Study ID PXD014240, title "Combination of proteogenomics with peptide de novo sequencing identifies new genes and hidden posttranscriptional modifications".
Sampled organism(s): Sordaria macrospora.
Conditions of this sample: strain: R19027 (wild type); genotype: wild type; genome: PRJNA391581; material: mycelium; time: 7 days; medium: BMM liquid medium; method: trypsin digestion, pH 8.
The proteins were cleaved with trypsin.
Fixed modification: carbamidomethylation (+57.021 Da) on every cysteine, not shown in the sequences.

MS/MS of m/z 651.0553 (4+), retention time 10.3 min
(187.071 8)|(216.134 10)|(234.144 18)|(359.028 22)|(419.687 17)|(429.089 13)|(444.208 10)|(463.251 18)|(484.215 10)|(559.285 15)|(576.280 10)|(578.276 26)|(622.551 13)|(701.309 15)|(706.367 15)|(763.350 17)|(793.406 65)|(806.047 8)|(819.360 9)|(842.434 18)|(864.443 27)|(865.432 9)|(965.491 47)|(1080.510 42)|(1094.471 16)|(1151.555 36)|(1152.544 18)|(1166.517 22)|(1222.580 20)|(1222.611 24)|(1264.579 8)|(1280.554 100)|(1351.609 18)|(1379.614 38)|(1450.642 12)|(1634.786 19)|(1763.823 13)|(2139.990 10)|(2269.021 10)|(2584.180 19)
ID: DAKEGAEHEGAANVAADTASKDTQSK (almost certain, 99%)
Formula: C104H169N33O45
Mass error: -1.1 ppm
Intensity explained: 73%
Backbone bonds with an ion: 17 of 25
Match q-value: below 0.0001
Source protein: Phosphatidate cytidylyltransferase, mitochondrial (SMACR_01181, A0A8S8ZY13)
Annotated peaks:
(187.071 8) "b2"|(216.134 10) "y2-H2O"|(234.144 18) "y2"|(359.028 22) "none"|(419.687 17) "b8++"|(429.089 13) "none"|(444.208 10) "b4"|(463.251 18) "y4"|(484.215 10) "b9++"|(559.285 15) "none"|(576.280 10) "y11++"|(578.276 26) "y5"|(622.551 13) "none"|(701.309 15) "b7"|(706.367 15) "y6"|(763.350 17) "none"|(793.406 65) "y7"|(806.047 8) "none"|(819.360 9) "none"|(842.434 18) "none"|(864.443 27) "y8"|(865.432 9) "none"|(965.491 47) "y9"|(1080.510 42) "y10"|(1094.471 16) "none"|(1151.555 36) "y11"|(1152.544 18) "none"|(1166.517 22) "b12"|(1222.580 20) "y12"|(1222.611 24) "none"|(1264.579 8) "none"|(1280.554 100) "b13"|(1351.609 18) "none"|(1379.614 38) "b14"|(1450.642 12) "b15"|(1634.786 19) "y17"|(1763.823 13) "y18"|(2139.990 10) "y22-H2O"|(2269.021 10) "y23-H2O"|(2584.180 19) "none"